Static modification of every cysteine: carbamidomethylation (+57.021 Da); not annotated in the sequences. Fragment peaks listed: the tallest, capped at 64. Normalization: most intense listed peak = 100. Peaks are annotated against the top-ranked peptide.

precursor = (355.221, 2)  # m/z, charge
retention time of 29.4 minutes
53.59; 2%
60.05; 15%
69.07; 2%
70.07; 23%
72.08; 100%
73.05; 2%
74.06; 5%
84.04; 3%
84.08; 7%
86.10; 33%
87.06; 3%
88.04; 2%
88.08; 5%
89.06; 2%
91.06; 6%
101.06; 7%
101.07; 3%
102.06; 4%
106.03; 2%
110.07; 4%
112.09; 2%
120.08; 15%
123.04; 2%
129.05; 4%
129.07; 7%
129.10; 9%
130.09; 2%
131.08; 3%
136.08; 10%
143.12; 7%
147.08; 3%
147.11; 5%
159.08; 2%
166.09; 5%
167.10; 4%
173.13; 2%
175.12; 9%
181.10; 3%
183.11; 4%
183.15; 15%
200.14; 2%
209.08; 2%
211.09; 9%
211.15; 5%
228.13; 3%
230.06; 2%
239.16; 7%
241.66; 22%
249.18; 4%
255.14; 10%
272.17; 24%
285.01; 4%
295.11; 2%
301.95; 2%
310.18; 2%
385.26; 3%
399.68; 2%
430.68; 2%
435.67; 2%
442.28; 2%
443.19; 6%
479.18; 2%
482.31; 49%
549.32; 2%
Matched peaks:
72.08 Imm-V
482.31 y4+
86.10 Imm-L/I
272.17 y2+
70.07 Imm-P
241.66 y4++
183.15 int. PI-CO
255.14 y2-NH3+
175.12 y1+
129.07 b2+
211.15 int. PI
228.13 b3+
385.26 y3+
101.07 a2+
200.14 a3+
112.09 Imm-R-NH3
Match: AGVPIPR (0.95)
PTMs: none
Elemental formula: C32H56N10O8
Theoretical neutral mass: 708.4283 Da
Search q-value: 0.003
Peptide ends: one end was not made by the enzyme
Order taken from the database: A1-G2

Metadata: Sample details: genotype: wild type; material: lung. Enzyme: trypsin. Frag. method: HCD.